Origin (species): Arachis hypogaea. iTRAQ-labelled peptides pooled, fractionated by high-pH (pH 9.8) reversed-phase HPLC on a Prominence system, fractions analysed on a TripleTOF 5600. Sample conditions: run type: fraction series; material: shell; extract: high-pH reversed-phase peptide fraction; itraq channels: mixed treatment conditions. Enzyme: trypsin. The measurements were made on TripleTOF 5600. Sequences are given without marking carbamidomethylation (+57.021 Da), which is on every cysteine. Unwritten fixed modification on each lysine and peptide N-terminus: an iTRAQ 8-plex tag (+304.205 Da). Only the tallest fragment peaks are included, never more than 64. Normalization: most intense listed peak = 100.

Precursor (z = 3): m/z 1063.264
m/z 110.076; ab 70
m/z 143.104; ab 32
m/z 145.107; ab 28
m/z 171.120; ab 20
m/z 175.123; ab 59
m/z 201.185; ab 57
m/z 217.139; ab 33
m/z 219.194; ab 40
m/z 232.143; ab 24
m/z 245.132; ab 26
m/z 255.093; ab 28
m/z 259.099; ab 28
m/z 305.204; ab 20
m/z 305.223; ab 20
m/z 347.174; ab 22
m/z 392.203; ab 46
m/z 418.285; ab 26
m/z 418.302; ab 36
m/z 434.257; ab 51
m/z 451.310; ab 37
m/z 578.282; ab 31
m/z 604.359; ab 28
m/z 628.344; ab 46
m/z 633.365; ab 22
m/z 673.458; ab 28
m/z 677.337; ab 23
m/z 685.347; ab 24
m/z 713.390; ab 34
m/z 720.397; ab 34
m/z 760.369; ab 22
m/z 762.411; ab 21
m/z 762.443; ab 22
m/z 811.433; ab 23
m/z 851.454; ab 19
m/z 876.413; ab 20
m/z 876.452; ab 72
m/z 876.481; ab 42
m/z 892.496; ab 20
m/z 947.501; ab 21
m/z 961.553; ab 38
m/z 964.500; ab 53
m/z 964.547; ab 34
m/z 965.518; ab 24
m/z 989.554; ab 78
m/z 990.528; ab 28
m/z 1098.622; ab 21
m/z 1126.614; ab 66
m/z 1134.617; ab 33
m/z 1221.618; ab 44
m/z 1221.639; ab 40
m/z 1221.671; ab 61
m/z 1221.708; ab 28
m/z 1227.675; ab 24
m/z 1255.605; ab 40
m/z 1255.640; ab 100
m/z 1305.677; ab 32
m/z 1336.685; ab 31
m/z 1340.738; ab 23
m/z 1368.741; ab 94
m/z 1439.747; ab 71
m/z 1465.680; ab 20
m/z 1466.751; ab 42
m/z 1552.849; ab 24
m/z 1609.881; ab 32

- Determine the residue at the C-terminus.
  Arginine [R].

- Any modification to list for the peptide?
  No reportable modification.

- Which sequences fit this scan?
  LSQENLHELALGIEDSGLPFFWVLR
Confidence: 99%
Other possibilities: none

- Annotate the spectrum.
  - b1, 418.30
- b8(2+), 628.34
- b10(2+), 720.40
- b4, 762.44
- b5, 876.48
- y7-NH3, 947.50
- y7, 964.55
- b6, 989.55
- a7, 1098.62
- b7, 1126.61
- y10, 1221.67
- b8, 1255.64
- y11, 1336.69
- a9, 1340.74
- b9, 1368.74
- b11, 1552.85
- b12, 1609.88

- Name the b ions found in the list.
  b1, b4, b5, b6, b7, b8, b9, b10, b11 and b12.

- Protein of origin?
  UDP-glycosyltransferases domain-containing protein (Ahy_A10g050770, A0A445BAG5), residues 306 to 330.